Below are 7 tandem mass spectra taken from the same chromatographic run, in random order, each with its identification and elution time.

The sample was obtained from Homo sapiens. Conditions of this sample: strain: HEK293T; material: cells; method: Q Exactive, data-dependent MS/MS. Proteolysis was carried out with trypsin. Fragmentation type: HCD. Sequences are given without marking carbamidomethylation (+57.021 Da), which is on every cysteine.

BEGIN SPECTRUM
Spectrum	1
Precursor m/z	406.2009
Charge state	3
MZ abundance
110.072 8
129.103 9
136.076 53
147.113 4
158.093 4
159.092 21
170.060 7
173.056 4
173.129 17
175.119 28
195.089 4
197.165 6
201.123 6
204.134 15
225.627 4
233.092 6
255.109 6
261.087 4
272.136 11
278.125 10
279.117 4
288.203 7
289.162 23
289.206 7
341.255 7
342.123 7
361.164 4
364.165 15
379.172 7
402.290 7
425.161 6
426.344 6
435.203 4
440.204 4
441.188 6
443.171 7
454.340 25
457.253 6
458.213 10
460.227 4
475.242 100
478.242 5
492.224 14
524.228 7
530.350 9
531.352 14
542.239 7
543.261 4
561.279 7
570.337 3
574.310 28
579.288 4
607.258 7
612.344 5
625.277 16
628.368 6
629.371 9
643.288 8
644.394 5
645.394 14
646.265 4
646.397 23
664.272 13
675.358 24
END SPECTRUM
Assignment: M[Oxidation]GHTVTVWNR
Estimated probability: 0.99
Fragment ions:
110.072	imm(H)
158.093	y1-NH3
159.092	imm(W)
173.129	internal TV-CO
175.119	y1
195.089	internal GH
201.123	internal TV
272.136	y2-NH3
278.125	b3-CH4SO
289.162	y2
342.123	b3
379.172	b4-CH4SO
425.161	b4-H2O
443.171	b4
458.213	y3-NH3
475.242	y3
478.242	b5-CH4SO
524.228	b5-H2O
542.239	b5
574.310	y4
579.288	b6-CH4SO
625.277	b6-H2O
643.288	b6
675.358	y5
Likely co-fragmented peptide: KLVIVGDGACGK [z=3] - y1 147.113, y2 204.134, b3 341.255, y3 364.165, y4 435.203, b4 454.340, y5 492.224, y7 664.272
Eluted at 63.1 min

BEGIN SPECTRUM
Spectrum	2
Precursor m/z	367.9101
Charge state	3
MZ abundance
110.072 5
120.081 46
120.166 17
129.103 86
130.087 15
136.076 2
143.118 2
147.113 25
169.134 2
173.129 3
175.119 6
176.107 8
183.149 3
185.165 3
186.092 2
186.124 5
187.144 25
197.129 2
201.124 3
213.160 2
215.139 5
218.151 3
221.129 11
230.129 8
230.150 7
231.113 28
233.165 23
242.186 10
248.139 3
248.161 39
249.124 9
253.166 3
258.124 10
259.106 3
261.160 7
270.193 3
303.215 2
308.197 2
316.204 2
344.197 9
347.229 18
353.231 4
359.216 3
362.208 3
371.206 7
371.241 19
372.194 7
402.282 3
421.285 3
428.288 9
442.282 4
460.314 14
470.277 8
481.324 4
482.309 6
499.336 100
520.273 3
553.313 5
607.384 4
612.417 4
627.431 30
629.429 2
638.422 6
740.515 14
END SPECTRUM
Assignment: IFTLKPVRK
Estimated probability: 0.99
Fragment ions:
120.081	imm(F)
129.103	y1-H2O
130.087	y1-NH3
147.113	y1
233.165	a2
261.160	b2
303.215	y2
344.197	b3-H2O
353.231	internal PVR
362.208	b3
402.282	y3
421.285	y7++
481.324	y4-H2O
482.309	y4-NH3
499.336	y4
627.431	y5
740.515	y6
Eluted at 69.7 min

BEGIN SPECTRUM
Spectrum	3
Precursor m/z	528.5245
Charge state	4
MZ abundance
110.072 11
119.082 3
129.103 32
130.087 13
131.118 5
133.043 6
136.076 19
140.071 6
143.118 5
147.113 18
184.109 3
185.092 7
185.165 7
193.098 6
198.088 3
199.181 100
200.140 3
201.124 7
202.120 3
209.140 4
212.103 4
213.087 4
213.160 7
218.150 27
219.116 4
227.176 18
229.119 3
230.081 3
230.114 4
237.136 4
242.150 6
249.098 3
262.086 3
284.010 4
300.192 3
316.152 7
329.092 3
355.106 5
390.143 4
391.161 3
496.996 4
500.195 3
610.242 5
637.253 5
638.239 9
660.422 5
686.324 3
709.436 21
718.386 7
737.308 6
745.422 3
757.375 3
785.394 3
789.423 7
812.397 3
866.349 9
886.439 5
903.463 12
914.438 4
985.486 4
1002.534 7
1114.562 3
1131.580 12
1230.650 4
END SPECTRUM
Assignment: LIQTCQHVEVNASRQEAK
Estimated probability: 0.99
Fragment ions:
110.072	imm(H)
129.103	y1-H2O
130.087	y1-NH3
133.043	imm(C(cam))
147.113	y1
199.181	a2
200.140	y2-H2O
201.124	y2-NH3
202.120	internal QT-CO
209.140	internal HV-CO
212.103	internal QT-H2O
218.150	y2
227.176	b2
229.119	internal VE
230.114	internal QT
237.136	internal HV
242.150	internal IQ
262.086	internal TC
390.143	internal QTC
718.386	y6
789.423	y7
886.439	y8-NH3
903.463	y8
1002.534	y9
1131.580	y10
1230.650	y11
Eluted at 51.6 min

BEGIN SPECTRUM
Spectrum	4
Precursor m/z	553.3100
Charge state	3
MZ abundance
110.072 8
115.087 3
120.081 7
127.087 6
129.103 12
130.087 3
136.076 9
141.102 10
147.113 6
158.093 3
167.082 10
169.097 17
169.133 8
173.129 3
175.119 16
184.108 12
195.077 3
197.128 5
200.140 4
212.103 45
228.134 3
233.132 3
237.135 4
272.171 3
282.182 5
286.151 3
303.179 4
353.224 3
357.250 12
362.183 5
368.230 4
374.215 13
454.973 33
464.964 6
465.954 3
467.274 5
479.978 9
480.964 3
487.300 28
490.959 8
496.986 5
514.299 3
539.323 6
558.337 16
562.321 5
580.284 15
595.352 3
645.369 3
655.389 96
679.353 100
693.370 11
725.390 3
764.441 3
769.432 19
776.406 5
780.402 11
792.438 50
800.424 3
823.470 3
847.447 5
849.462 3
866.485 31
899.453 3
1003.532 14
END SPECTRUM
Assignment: VPRNPDIPNPALAQR
Estimated probability: 0.99
Fragment ions:
141.102	internal PA-CO
158.093	y1-NH3
169.097	internal PA
169.133	a2
175.119	y1
184.108	internal NP-CO
197.128	b2
212.103	internal NP
282.182	internal PAL
286.151	y2-NH3
303.179	y2
374.215	y3
467.274	b4
487.300	y4
558.337	y5
580.284	internal PRNPD
655.389	y6
679.353	b6
693.370	internal PRNPDI
764.441	a7
769.432	y7
792.438	b7
849.462	y8-NH3
866.485	y8
1003.532	b9
Eluted at 90.9 min

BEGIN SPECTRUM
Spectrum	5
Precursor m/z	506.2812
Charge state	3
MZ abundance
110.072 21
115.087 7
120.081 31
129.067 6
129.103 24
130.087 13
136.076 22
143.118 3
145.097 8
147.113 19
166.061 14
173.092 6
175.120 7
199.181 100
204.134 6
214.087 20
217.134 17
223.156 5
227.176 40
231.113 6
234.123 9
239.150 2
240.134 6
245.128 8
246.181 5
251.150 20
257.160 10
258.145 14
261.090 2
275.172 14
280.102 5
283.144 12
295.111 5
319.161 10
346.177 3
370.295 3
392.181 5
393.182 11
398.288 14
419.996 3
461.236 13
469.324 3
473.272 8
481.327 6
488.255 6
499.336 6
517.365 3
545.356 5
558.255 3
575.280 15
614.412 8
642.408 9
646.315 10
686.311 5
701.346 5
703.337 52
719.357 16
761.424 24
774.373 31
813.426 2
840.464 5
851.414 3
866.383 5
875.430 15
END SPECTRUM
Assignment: RKLPFTAGANGEQK
Estimated probability: 0.99
Fragment ions:
120.081	imm(F)
129.103	y1-H2O
130.087	y1-NH3
147.113	y1
257.160	y2-H2O
258.145	y2-NH3
275.172	y2
346.177	internal PFT
370.295	a3
398.288	b3
461.236	y4
558.255	y5-NH3
575.280	y5
614.412	a5
642.408	b5
646.315	y6
686.311	y7-NH3
703.337	y7
774.373	y8
875.430	y9
Eluted at 53.2 min

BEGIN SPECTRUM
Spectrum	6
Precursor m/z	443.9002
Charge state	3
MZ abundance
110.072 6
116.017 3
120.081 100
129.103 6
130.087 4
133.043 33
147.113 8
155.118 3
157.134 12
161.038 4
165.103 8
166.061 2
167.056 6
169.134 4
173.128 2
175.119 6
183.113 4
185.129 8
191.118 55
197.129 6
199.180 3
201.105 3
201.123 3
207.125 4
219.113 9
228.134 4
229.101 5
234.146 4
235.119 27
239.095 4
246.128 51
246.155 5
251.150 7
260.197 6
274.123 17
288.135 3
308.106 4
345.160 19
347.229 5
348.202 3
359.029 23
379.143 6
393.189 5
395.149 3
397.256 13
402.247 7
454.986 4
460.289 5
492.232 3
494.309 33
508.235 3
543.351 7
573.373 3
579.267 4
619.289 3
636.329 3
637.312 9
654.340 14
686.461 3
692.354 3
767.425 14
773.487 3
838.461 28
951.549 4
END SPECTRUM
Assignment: AFCLALCPHLK
Estimated probability: 0.99
Fragment ions:
110.072	imm(H)
120.081	imm(F)
129.103	y1-H2O
130.087	y1-NH3
133.043	imm(C(cam))
147.113	y1
157.134	internal LA-CO
185.129	internal LA
191.118	a2
201.105	b2-H2O
207.125	internal PH-CO
219.113	b2
235.119	internal PH
246.128	internal CL-CO
251.150	internal HL
260.197	y2
274.123	internal CL
308.106	internal FC
345.160	internal CLA
348.202	internal PHL
379.143	b3
395.149	internal CPH
397.256	y3
492.232	b4
494.309	y4
508.235	internal LCPH
637.312	y5-NH3
654.340	y5
767.425	y6
838.461	y7
951.549	y8
Eluted at 160.0 min

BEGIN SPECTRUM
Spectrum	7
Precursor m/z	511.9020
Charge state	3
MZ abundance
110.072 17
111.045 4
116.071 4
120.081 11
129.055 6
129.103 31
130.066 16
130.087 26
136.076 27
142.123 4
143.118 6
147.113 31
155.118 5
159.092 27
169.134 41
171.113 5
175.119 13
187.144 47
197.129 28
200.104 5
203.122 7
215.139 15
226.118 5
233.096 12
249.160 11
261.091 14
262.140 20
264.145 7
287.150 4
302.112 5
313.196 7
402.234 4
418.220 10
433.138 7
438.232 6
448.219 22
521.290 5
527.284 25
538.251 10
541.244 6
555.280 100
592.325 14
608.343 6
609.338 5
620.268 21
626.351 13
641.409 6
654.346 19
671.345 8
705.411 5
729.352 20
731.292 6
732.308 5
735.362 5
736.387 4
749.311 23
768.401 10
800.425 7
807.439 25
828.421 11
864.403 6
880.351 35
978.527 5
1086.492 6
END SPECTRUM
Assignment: FRNHVMEGDWDK
Estimated probability: 0.99
Fragment ions:
110.072	imm(H)
120.081	imm(F)
129.103	y1-H2O
130.087	y1-NH3
147.113	y1
159.092	imm(W)
233.096	internal ME-CO
261.091	internal ME
262.140	y2
287.150	b2-NH3
302.112	internal DW
418.220	b3
433.138	internal MEGD
448.219	y3
527.284	a4
538.251	b4-NH3
555.280	b4
620.268	y5
626.351	a5
654.346	b5
749.311	y6
880.351	y7
Eluted at 77.0 min